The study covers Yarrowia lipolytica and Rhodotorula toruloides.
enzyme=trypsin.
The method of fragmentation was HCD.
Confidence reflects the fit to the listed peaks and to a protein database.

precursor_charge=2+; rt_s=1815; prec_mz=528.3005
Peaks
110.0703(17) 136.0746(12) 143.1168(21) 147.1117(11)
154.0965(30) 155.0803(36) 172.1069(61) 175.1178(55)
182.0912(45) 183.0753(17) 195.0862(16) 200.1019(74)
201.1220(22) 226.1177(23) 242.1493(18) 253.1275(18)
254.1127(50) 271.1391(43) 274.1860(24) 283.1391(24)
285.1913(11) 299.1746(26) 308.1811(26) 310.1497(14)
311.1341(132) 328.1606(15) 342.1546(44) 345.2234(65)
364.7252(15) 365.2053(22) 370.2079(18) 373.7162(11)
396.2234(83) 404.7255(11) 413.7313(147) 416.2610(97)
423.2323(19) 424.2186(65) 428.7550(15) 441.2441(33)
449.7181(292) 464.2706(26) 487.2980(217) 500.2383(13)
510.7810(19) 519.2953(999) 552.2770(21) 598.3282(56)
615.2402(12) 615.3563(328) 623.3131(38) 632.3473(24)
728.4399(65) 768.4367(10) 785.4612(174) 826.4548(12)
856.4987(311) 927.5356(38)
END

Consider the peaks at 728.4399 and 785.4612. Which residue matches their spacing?
Between the peaks lies a gap of 57.0213, matching glycine (G), for which the residue mass is 57.0215.

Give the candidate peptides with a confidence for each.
{"QAAGLQAAAVR": "confident"}

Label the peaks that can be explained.
172.1069: a2, 175.1178: y1, 182.0912: b2-18, 183.0753: b2-17, 200.1019: b2, 242.1493: internal LQ, 253.1275: b3-18, 254.1127: b3-17, 271.1391: b3, 274.1860: y2, 308.1811: y6^2, 310.1497: b4-18, 311.1341: b4-17, 328.1606: b4, 345.2234: y3, 364.7252: y7^2, 370.2079: internal AGLQ, 416.2610: y4, 423.2323: b5-18, 424.2186: b5-17, 428.7550: y9^2, 441.2441: b5, 464.2706: y10^2, 487.2980: y5, 519.2953: prec-18^2, 552.2770: b6-17, 598.3282: y6-17, 615.3563: y6, 623.3131: b7-17, 728.4399: y7, 768.4367: y8-17, 785.4612: y8, 856.4987: y9, 927.5356: y10

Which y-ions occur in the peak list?
y1, y2, y3, y4, y5, y6, y7, y8, y9 and y10.

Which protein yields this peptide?
Uncharacterized protein (AAT19DRAFT_11087, A0A2S9ZX59, Rhodotorula toruloides), residues 204 to 214; number of other genes with the same peptide: 3.

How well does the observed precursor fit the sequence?
The deviation from the calculated m/z of 528.3014 is -1.8 ppm.

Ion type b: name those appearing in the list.
b2, b3, b4 and b5.